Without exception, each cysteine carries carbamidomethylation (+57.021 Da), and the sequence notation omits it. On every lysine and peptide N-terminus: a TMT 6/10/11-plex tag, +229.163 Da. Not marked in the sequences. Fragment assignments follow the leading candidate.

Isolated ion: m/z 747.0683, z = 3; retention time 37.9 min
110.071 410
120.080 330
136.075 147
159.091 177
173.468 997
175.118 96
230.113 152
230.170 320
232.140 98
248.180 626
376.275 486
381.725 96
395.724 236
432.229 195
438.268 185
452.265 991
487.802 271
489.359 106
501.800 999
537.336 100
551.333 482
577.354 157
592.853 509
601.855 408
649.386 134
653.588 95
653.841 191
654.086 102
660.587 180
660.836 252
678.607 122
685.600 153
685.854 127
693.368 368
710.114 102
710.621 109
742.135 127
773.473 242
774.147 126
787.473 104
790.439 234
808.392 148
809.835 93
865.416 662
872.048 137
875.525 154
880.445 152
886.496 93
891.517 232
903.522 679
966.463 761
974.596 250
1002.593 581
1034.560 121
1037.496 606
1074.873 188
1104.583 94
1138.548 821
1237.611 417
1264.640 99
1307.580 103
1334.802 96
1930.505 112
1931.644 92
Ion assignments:
mz,ion
175.118,y1 +R
232.140,y2 +G
693.368,y6
808.392,y7 +D
865.416,y8 +G
966.463,y9 +T
1037.496,y10 +A
1138.548,y11 +T
1237.611,y12 +V
790.439,b5
395.724,b5(2+)
903.522,b6 +L
452.265,b6(2+)
1002.593,b7 +V
501.800,b7(2+)
551.333,b8(2+) +V
601.855,b9(2+) +T
886.496,b6-NH3
592.853,b9-H2O(2+)
875.525,a6
974.596,a7
230.113,internal ATG
120.080,imm. F
230.170,intact tag
Rank 1: RGEAFLVVTATGDNTFVGR - high, 99%
Mods: only the fixed ones
Chemical formula: C96[13C]4H160N27[15N]O30
Calculated monoisotopic mass: 2238.1960 Da
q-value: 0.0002
Protein: Plasma membrane ATPase (CTHT_0008510, G0S027)
Position in protein: 250-268
Organism: Chaetomium thermophilum
Order not fixed by the main ion series: R1-F5, N14-V17

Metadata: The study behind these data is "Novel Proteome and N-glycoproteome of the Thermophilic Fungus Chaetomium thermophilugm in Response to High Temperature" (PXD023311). Sample: Thermochaetoides thermophila. Proteolytic enzyme: trypsin. Spectra were recorded on Q Exactive Plus using HCD fragmentation.